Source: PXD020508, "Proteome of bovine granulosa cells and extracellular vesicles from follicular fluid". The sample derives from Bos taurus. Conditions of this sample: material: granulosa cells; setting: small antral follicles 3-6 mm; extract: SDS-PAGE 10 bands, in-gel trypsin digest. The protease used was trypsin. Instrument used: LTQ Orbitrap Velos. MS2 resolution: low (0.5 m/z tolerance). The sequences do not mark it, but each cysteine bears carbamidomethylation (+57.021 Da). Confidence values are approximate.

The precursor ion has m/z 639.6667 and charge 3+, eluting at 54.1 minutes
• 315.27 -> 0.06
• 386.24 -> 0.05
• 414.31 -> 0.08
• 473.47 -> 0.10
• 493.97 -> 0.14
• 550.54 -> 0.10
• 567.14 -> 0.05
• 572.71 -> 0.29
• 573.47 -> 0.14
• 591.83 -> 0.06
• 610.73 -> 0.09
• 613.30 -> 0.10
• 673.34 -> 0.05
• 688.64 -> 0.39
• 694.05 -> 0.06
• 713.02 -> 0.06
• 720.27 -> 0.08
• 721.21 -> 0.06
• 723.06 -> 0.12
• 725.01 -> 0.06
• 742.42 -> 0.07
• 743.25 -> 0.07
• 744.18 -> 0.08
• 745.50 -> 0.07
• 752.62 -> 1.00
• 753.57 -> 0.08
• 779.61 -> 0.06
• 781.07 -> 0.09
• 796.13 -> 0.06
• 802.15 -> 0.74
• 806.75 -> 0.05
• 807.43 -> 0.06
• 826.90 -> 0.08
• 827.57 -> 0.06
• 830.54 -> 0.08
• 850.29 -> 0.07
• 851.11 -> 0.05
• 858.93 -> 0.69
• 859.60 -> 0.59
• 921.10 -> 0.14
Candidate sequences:
- SLNVQEM(+15.99)LREEVLNAR - 99%
Calculated mass: 1915.9786 Da | Precursor mass error: -0.2 ppm | Cleavages seen: 11 of 15 | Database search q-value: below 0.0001 | Protein match: Cholesterol side-chain cleavage enzyme, mitochondrial (CYP11A1, P00189) | Position in protein: 344-359 | Organism: Bos taurus | Neutral mass: 1915.978 Da
Peak labels: 473.47 [y4+], 572.71 [y5+], 830.54 [y7+], 493.97 [y8++], 550.54 [y9++], 688.64 [y11++], 752.62 [y12++], 802.15 [y13++], 858.93 [y14++], 610.73 [y15+++], 315.27 [b3+], 414.31 [b4+], 673.34 [b11++], 723.06 [b12++], 779.61 [b13++]